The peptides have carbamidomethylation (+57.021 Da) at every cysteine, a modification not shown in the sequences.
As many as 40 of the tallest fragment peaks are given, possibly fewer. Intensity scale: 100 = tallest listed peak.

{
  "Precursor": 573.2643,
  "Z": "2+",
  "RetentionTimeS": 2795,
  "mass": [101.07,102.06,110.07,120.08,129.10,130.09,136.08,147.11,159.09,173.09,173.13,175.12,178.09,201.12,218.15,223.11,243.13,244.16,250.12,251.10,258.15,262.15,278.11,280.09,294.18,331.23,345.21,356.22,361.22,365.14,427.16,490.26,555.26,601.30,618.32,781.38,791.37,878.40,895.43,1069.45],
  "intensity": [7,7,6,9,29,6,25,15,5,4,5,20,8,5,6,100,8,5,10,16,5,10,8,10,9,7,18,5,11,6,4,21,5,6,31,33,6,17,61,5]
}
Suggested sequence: SYNYQEVSR
Conf.: 99%
Modifications: none
Precursor mass error: -0.7 ppm
Bonds covered: 7 of 8
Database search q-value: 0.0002
Measured neutral mass: 1144.514 Da
Stretches of unproven order: S1-Y2
Fragment matches: 101.07 (immonium Q), 102.06 (immonium E), 136.08 (immonium Y), 175.12 (y1), 223.11 (a2), 250.12 (YN-CO internal), 251.10 (b2), 262.15 (y2), 278.11 (YN internal), 361.22 (y3), 365.14 (b3), 490.26 (y4), 601.30 (y5-NH3), 618.32 (y5), 781.38 (y6), 878.40 (y7-NH3), 895.43 (y7)

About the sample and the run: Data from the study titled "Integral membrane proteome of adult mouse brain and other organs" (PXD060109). Sample: Mus musculus. Recorded for this sample: genotype: wild type; material: bladder; extract: integral membrane fraction (carbonate-extracted); time: adult. The sample was digested using trypsin.